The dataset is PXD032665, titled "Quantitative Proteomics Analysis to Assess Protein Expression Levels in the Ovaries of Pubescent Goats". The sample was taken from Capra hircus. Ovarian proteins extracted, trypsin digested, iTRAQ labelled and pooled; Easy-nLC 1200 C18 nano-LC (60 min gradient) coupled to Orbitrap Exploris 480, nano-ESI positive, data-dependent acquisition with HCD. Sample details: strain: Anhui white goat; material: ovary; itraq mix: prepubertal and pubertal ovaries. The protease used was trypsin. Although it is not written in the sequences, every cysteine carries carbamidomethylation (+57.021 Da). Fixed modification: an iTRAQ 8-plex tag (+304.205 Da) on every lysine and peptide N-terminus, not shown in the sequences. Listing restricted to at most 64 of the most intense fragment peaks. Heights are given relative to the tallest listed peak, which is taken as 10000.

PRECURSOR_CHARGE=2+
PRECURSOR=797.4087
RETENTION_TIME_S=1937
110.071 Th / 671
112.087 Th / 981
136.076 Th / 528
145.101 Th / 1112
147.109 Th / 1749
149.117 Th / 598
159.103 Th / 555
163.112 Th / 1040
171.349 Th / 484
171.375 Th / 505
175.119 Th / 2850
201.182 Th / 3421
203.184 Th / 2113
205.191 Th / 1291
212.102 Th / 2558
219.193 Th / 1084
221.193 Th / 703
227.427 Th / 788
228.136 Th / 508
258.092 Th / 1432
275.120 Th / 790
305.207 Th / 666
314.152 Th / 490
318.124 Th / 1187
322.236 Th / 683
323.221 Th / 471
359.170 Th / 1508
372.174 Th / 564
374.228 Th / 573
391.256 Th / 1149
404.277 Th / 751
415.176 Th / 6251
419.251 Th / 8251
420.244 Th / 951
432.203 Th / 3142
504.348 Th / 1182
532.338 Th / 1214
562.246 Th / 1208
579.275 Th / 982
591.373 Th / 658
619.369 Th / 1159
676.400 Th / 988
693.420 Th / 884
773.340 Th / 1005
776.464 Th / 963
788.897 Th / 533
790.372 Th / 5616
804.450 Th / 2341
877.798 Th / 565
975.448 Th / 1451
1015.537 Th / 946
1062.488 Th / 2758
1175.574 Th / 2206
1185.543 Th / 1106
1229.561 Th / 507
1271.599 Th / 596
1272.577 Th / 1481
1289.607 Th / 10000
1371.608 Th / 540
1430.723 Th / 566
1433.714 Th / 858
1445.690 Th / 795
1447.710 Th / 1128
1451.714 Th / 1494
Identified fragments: 175.119 y1 +R | 432.203 y3 +PC | 579.275 y4 +F | 790.372 y6 +PN | 975.448 y8 +GQ | 1062.488 y9 +S | 1175.574 y10 +L | 419.251 b1 +N | 532.338 b2 +L | 619.369 b3 +S | 676.400 b4 +G | 804.450 b5 +Q | 1015.537 b7 +PN | 318.124 y2-NH3 | 415.176 y3-NH3 | 562.246 y4-NH3 | 773.340 y6-NH3 | 391.256 a1 | 504.348 a2 | 591.373 a3 | 788.897 parent-NH3(2+) | 212.102 int. PN | 258.092 int. PC | 359.170 int. PNF | 112.087 Imm-R-NH3
Interpretation: NLSGQPNFPCR, probability 0.99
Formula: C61[13C]7H108N21[15N]O20S; Theoretical neutral mass: 1592.8036 Da; Mass error: -0.5 ppm; Share of listed intensity explained: 55%; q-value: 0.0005; Precursor neutral mass: 1592.803 Da